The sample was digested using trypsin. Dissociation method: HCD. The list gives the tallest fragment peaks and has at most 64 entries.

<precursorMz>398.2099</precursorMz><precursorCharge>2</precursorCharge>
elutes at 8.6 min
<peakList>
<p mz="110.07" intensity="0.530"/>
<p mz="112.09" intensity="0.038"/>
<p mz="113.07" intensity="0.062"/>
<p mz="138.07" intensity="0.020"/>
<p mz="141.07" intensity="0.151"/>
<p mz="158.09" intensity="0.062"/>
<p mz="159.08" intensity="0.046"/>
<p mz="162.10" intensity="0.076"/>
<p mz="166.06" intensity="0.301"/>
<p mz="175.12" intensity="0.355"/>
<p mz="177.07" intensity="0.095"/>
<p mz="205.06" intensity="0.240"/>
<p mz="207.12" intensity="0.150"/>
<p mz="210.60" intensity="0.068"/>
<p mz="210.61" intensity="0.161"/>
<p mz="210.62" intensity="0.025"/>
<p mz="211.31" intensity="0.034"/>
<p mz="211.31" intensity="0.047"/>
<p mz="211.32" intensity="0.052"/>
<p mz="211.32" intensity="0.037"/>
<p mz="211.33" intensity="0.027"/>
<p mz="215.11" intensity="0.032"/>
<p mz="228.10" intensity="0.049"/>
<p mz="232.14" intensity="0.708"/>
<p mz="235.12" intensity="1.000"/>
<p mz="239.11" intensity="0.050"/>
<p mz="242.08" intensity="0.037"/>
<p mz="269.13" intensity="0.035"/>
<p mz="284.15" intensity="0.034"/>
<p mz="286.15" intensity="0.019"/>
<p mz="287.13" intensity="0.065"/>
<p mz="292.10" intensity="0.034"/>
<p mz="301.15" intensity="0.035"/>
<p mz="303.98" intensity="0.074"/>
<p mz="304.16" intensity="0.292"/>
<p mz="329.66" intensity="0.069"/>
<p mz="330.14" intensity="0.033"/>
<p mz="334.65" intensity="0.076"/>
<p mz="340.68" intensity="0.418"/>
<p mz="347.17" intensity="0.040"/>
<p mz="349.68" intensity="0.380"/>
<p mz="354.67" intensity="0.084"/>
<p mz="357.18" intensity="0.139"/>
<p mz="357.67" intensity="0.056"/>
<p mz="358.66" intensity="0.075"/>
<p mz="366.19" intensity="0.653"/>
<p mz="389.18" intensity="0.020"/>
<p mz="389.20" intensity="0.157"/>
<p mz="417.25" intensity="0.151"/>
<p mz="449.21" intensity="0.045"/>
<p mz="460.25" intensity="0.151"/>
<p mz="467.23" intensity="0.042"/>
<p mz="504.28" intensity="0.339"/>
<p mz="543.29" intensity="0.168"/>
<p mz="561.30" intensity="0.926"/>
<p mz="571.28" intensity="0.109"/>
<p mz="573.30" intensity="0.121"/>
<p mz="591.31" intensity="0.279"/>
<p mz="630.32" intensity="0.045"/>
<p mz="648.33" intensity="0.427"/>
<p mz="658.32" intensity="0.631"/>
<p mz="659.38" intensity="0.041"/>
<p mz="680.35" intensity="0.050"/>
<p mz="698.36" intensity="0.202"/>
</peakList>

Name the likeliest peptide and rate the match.
PHTLDGR [0.99]

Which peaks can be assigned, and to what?
b2	235.12
y5	561.30
y2	232.14
imm. H	110.07
y6-H2O^2	340.68
y6^2	349.68
y1	175.12
y6	698.36
y5-H2O	543.29
parent-H2O^2	389.20
y4	460.25
a2	207.12
y1-NH3	158.09
y6-H2O	680.35
internal-HT	239.11
internal-HTLD	467.23
y3	347.17
imm. R-NH3	112.09
y3-NH3	330.14
y2-NH3	215.11

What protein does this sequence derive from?
DAZ-associated protein 1 (Dazap1, Q9JII5), residues 72 to 78.

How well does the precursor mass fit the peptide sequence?
We calculate m/z 398.2090, so the error is +2.2 ppm.